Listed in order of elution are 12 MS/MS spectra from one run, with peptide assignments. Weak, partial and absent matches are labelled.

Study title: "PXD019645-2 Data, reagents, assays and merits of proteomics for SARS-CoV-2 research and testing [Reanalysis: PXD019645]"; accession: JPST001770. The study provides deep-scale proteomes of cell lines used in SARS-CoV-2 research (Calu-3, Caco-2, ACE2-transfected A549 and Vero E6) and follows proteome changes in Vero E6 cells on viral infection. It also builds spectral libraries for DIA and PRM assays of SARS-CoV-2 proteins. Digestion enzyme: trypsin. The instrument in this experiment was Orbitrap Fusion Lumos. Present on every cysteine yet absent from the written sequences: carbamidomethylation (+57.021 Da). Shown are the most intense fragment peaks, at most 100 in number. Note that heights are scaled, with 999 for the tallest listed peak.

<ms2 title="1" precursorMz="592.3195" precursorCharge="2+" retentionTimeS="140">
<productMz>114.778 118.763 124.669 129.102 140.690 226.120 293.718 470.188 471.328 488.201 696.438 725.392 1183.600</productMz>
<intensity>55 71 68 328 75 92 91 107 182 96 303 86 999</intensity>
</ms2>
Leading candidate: DDKEPQPVKK
P(correct): 60%
Not ruled out: other, probability 40%
Matched peaks:
129.102 y1-H2O
470.188 b4-H2O
471.328 y4
488.201 b4
696.438 y6

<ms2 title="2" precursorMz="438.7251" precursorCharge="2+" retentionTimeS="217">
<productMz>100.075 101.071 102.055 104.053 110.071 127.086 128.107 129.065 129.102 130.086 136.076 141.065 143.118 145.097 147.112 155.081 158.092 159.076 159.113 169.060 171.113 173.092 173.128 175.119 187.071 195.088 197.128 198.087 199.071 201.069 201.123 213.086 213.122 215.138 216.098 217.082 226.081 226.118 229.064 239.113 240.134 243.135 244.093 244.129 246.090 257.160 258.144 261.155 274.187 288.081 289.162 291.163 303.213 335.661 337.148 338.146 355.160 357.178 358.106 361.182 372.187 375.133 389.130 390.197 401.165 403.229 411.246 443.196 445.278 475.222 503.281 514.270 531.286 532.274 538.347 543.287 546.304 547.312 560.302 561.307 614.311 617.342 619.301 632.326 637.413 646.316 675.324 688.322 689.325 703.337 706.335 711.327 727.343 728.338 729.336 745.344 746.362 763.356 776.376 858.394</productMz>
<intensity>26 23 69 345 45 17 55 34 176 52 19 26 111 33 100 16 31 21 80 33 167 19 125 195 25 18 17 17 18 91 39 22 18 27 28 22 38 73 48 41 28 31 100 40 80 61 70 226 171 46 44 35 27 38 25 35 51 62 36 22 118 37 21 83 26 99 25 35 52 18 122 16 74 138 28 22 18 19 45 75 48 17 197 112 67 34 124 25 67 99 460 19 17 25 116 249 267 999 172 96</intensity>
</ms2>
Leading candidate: LGSSEEVR
P(correct): 99%
Modified residues: none
Calculated mass: 875.4349 Da
Matched peaks:
102.055 immonium E
143.118 a2
158.092 y1-NH3
171.113 b2
175.119 y1
240.134 b3-H2O
257.160 y2-NH3
258.144 b3
274.187 y2
403.229 y3
532.274 y4
619.301 y5
688.322 y6-H2O
706.335 y6
745.344 y7-H2O
763.356 y7

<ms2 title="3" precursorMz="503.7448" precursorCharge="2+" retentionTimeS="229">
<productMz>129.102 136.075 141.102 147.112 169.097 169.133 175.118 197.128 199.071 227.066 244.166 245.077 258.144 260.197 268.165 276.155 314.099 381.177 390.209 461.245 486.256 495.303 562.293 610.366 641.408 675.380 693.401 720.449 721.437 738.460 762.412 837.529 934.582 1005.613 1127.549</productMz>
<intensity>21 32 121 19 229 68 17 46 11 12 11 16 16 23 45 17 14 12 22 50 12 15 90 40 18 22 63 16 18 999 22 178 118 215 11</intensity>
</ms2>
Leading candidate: EDSLTASQR
P(correct): 90%
Modified residues: none
Calculated mass: 1005.4727 Da
Matched peaks:
175.118 y1
227.066 b2-H2O
245.077 b2
314.099 b3-H2O
390.209 y3
461.245 y4
562.293 y5
675.380 y6
762.412 y7

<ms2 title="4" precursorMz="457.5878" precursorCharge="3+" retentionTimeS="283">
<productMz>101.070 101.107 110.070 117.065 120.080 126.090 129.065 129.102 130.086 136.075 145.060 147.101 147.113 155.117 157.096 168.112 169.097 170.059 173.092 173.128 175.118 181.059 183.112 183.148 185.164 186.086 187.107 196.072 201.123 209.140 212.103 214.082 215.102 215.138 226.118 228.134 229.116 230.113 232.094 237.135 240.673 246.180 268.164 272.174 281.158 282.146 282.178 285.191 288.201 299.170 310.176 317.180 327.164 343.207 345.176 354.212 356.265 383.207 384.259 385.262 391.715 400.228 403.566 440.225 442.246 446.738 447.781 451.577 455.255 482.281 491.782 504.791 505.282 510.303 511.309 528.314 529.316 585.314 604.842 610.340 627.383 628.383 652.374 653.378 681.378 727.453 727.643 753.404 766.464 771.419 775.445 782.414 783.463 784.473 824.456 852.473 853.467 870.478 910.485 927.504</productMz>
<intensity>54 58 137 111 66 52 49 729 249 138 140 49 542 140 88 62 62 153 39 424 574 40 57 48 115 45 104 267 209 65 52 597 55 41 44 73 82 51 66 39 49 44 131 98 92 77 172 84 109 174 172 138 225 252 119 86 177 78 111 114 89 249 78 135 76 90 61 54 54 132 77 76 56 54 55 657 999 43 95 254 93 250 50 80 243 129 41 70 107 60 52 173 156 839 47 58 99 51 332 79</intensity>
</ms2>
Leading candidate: GSSLVGATAQRPAR
P(correct): 99%
Modified residues: none
Calculated mass: 1369.7426 Da
Matched peaks:
101.070 immonium Q
117.065 a2
145.060 b2
175.118 y1
212.103 int GAT-H2O
214.082 b3-H2O
228.134 int VGA
230.113 int GAT
232.094 b3
317.180 a4
327.164 b4-H2O
343.207 y3
345.176 b4
391.715 y7-NH3(2+)
400.228 y7(2+)
451.577 p-H2O(3+)
455.255 y9-H2O(2+)
482.281 y4-NH3
504.791 y10-H2O(2+)
505.282 y10-NH3(2+)
604.842 y12-H2O(2+)
610.340 y5-NH3
681.378 y6-NH3
782.414 y7-NH3
852.473 y8-H2O
853.467 y8-NH3
870.478 y8
910.485 y9-NH3
927.504 y9

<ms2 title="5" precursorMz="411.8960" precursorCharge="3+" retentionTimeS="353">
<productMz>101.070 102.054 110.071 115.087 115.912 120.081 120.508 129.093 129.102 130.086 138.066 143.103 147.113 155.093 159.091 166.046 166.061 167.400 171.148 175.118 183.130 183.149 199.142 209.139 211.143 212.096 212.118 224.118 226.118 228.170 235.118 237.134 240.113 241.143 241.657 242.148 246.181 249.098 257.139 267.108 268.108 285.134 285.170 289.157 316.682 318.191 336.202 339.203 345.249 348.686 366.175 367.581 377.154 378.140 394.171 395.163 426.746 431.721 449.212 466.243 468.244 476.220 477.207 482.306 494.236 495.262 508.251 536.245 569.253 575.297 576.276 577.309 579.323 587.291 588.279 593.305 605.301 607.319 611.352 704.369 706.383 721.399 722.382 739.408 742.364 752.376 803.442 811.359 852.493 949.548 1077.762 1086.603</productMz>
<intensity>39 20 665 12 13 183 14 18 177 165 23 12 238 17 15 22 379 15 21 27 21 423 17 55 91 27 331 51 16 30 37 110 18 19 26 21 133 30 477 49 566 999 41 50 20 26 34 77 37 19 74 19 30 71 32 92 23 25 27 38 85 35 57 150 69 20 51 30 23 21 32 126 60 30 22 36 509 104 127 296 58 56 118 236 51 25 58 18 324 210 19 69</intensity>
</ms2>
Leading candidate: FHPLQEHVVK
P(correct): 99%
Modified residues: none
Calculated mass: 1232.6666 Da
Matched peaks:
101.070 immonium Q
102.054 immonium E
110.071 immonium H
120.081 immonium F
129.102 y1-H2O
130.086 y1-NH3
147.113 y1
171.148 int VV-CO
183.149 int PL-CO
199.142 int VV
209.139 int HV-CO
211.143 int PL
228.170 y2-H2O
235.118 int HP
237.134 int HV
241.657 y4(2+)
242.148 int LQ
246.181 y2
249.098 int EH-H2O
257.139 a2
267.108 int EH
285.134 b2
336.202 int HVV
339.203 int PLQ
345.249 y3
366.175 int EHV
426.746 y7(2+)
468.244 int PLQE
482.306 y4
494.236 int QEHV
508.251 int LQEH
605.301 int PLQEH
611.352 y5
704.369 int PLQEHV
721.399 y6-H2O
722.382 y6-NH3
739.408 y6
752.376 b6
852.493 y7
949.548 y8
1086.603 y9

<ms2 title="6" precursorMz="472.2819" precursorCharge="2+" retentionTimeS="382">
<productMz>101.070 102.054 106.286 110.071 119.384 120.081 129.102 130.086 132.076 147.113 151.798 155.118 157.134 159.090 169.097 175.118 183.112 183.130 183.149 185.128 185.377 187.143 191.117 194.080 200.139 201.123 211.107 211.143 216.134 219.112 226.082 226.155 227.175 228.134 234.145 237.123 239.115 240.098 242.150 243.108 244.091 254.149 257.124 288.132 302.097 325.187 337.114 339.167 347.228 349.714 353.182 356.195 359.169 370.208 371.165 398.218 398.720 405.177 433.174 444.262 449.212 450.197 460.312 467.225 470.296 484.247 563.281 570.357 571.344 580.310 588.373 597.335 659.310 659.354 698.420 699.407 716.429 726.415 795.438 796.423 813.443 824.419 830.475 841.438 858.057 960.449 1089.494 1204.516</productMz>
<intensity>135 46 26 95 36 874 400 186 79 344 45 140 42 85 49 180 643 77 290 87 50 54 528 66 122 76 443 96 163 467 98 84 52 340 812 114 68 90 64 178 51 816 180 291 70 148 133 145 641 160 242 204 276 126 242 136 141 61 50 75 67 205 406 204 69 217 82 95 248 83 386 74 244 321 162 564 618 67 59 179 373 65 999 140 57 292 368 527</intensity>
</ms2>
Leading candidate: LNQQLLSK
P(correct): 99%
Modified residues: none
Calculated mass: 942.5498 Da
Matched peaks:
101.070 immonium Q
129.102 y1-H2O
130.086 y1-NH3
147.113 y1
183.112 int LS-H2O
200.139 a2
201.123 int LS
211.107 b2-NH3
216.134 y2-H2O
227.175 int LL
228.134 b2
234.145 y2
242.150 int QL
243.108 int NQ
257.124 int QQ
339.167 b3-NH3
347.228 y3
349.714 y6-H2O(2+)
356.195 b3
370.208 int QQL
371.165 int NQQ
460.312 y4
467.225 b4-NH3
484.247 b4
570.357 y5-H2O
571.344 y5-NH3
580.310 b5-NH3
588.373 y5
597.335 b5
698.420 y6-H2O
699.407 y6-NH3
716.429 y6
813.443 y7-NH3
830.475 y7

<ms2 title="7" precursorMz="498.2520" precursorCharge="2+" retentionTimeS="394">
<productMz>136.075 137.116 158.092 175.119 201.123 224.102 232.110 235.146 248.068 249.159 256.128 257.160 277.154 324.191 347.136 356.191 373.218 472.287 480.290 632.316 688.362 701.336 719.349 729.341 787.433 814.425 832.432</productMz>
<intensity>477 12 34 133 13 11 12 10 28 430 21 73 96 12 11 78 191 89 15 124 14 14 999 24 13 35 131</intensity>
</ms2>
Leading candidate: YLSCVPTR
P(correct): 99%
Modified residues: only the fixed ones
Calculated mass: 994.4906 Da
Matched peaks:
136.075 immonium Y
158.092 y1-NH3
175.119 y1
201.123 int LS
248.068 int SC
249.159 a2
277.154 b2
347.136 int SCV
356.191 y3-NH3
373.218 y3
472.287 y4
632.316 y5
701.336 y6-H2O
719.349 y6
814.425 y7-H2O
832.432 y7

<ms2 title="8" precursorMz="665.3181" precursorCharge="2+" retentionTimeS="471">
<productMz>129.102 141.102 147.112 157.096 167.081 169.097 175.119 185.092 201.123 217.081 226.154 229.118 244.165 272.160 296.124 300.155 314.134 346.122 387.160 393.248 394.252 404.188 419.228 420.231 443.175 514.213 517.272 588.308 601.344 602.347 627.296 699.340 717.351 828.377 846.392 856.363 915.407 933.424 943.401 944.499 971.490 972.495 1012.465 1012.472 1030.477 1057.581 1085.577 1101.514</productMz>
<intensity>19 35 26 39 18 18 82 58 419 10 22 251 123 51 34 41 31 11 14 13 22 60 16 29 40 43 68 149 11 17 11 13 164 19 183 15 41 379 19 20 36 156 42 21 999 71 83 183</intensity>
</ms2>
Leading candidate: DIAPSEEAINDR
P(correct): 99%
Modified residues: none
Calculated mass: 1328.6208 Da
Matched peaks:
141.102 int AP-CO
157.096 int PS-CO
167.081 int PS-H2O
169.097 int AP
175.119 y1
185.092 int PS
201.123 a2
217.081 int SE
229.118 b2
272.160 a3
296.124 int PSE-H2O
300.155 b3
314.134 int PSE
346.122 int SEE
387.160 y3-NH3
404.188 y3
443.175 int PSEE
514.213 int PSEEA
517.272 y4
588.308 y5
627.296 int PSEEAI
699.340 y6-H2O
717.351 y6
828.377 y7-H2O
846.392 y7
915.407 y8-H2O
933.424 y8
1012.472 y9-H2O
1030.477 y9
1101.514 y10

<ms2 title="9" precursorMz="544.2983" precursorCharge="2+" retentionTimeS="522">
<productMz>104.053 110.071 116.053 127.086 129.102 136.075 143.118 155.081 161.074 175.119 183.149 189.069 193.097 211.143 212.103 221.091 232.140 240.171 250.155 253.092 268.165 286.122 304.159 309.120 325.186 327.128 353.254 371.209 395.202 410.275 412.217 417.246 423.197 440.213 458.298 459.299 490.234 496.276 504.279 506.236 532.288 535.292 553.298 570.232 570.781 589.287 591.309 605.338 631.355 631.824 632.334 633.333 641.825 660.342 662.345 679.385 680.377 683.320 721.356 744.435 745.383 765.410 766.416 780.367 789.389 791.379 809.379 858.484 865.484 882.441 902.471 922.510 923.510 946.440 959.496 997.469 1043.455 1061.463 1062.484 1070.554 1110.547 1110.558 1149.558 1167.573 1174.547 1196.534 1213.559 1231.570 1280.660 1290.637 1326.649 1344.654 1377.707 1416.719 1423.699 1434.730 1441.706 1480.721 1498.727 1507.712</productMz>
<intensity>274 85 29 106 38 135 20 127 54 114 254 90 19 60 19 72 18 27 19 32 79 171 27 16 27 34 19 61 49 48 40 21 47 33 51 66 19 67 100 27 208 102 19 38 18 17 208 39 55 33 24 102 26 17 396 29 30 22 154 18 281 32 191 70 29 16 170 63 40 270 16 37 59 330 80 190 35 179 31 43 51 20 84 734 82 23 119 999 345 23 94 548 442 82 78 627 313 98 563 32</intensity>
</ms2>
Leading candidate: KGIEEWIGR
P(correct): 90%
Modified residues: none
Calculated mass: 1086.5822 Da
Matched peaks:
175.119 y1
232.140 y2
395.202 y6(2+)
535.292 p-H2O(2+)
660.342 y5
789.389 y6
902.471 y7
959.496 y8

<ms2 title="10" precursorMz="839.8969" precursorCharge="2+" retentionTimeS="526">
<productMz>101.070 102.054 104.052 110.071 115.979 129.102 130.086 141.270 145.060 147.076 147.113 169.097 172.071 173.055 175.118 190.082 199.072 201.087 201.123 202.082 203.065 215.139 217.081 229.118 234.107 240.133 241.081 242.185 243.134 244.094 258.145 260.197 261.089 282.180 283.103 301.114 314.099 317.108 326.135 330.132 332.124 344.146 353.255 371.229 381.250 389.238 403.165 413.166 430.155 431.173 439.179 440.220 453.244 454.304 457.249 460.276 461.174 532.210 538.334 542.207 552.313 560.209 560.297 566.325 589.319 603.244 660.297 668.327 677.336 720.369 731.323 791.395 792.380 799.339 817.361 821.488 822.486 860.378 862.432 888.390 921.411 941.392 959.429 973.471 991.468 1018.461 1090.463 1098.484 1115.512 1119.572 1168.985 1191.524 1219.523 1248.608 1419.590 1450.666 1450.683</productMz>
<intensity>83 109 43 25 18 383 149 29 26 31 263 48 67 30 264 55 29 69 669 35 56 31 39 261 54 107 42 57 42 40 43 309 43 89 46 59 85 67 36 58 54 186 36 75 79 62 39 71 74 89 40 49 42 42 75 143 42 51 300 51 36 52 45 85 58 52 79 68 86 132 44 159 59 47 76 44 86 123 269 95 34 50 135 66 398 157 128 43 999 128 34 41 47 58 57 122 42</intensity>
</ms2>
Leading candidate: DIDSEKEAAMEAEIK
P(correct): 99%
Modified residues: none
Calculated mass: 1677.7767 Da
Matched peaks:
102.054 immonium E
104.052 immonium M
129.102 y1-H2O
130.086 y1-NH3
147.113 y1
199.072 int SE-H2O
201.087 int EA
201.123 a2
203.065 int DS
215.139 int EI-CO
217.081 int SE
229.118 b2
240.133 int EK-H2O
242.185 y2-H2O
243.134 int EI
258.145 int EK
260.197 y2
261.089 int ME
326.135 b3-H2O
330.132 int EAE
332.124 int AME
344.146 b3
371.229 y3-H2O
389.238 y3
403.165 int EAAM
413.166 b4-H2O
431.173 b4
460.276 y4
542.207 b5-H2O
560.209 b5
560.297 y10(2+)
589.319 y5
668.327 y12(2+)
720.369 y6
791.395 y7
799.339 b7-H2O
817.361 b7
862.432 y8
888.390 b8
959.429 b9
973.471 y9-H2O
991.468 y9
1090.463 b10
1119.572 y10
1191.524 a11
1219.523 b11
1248.608 y11
1419.590 b13
1450.666 y13

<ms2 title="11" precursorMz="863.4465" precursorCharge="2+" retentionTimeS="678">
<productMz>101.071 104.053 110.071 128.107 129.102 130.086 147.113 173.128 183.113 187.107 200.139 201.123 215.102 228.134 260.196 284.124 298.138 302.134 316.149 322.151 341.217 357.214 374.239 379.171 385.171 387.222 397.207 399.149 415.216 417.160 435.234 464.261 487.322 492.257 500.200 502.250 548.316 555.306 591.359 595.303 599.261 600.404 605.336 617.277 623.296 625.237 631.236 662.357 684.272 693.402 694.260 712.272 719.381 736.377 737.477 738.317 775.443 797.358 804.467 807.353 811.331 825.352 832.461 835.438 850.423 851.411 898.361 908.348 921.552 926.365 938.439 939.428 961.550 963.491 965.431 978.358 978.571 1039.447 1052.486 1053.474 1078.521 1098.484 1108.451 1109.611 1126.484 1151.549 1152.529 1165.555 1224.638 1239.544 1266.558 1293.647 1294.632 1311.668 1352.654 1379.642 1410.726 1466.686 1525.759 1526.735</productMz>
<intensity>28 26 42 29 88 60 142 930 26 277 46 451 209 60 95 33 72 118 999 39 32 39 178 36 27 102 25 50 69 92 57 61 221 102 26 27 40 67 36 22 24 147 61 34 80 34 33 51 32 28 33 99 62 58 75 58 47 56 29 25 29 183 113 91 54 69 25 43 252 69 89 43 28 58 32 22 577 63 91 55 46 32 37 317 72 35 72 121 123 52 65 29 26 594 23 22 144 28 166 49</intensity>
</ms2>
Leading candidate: TVDVSDMGPSHIINIK
P(correct): 99%
Modified residues: none
Calculated mass: 1724.8767 Da
Matched peaks:
104.053 immonium M
110.071 immonium H
129.102 y1-H2O
130.086 y1-NH3
147.113 y1
173.128 a2
183.113 b2-H2O
187.107 int VS
200.139 int IN-CO
201.123 b2
215.102 int VD
228.134 int IN
260.196 y2
284.124 int DVS-H2O
298.138 b3-H2O
302.134 int DVS
316.149 b3
322.151 int PSH
341.217 int IIN
357.214 y3-NH3
374.239 y3
379.171 int GPSH
387.222 a4
397.207 b4-H2O
415.216 b4
417.160 int DVSD
435.234 int PSHI
487.322 y4
502.250 b5
548.316 int PSHII
555.306 y10(2+)
599.261 b6-H2O
600.404 y5
617.277 b6
662.357 int PSHIIN
921.552 y8
961.550 y9-NH3
978.571 y9
1098.484 a11
1109.611 y10
1126.484 b11
1224.638 y11
1293.647 y12-H2O
1294.632 y12-NH3
1311.668 y12
1352.654 b13
1410.726 y13
1466.686 b14
1525.759 y14

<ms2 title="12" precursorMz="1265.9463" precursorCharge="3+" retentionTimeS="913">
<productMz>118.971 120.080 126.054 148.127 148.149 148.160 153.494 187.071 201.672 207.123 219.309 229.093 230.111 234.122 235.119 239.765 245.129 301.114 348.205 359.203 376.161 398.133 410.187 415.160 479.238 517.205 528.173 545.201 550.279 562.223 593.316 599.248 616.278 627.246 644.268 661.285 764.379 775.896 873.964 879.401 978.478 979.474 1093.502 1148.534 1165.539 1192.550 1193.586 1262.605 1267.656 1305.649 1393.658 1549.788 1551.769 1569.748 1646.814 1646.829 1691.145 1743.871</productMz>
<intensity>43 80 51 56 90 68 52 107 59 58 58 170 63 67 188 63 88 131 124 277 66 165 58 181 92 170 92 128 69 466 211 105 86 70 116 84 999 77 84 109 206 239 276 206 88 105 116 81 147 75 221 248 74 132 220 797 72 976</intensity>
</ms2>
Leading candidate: DANNFVLDEQTQQAPHLMPPPFLVDVDGNPHPSR
P(correct): 90%
Modified residues: none
Calculated mass: 3794.8111 Da
Matched peaks:
120.080 immonium F
187.071 b2
207.123 int PH-CO
229.093 int NN
230.111 int QT
235.119 int PH
245.129 y2-NH3
301.114 b3
348.205 int PHL
359.203 y3
376.161 int NNF
398.133 b4-NH3
415.160 b4
479.238 y4-NH3
545.201 b5-NH3
562.223 b5
593.316 y5
644.268 b6-NH3
661.285 b6
764.379 y7
879.401 y8
978.478 y9
979.474 y9 M+1
1093.502 y10
1192.550 y11
1305.649 y12
1549.788 y14
1646.829 y15
1743.871 y16